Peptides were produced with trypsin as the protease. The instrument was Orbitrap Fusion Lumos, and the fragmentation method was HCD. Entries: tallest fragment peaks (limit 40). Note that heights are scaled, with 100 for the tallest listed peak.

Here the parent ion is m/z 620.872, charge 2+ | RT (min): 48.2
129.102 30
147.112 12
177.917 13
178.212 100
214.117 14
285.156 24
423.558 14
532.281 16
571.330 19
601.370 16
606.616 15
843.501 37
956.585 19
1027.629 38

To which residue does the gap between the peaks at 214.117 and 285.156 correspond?
gap=71.039; residue=alanine (A); residue mass=71.037

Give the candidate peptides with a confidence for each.
VNALK(+114.04)NLQVK
Match probability: 0.99

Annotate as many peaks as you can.
mz,ion
147.11,y1+
601.37,y5+
843.50,y6+
956.59,y7+
1027.63,y8+
571.33,y9++
214.12,b2+
285.16,b3+
129.10,y1-H2O+

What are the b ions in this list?
b2 and b3.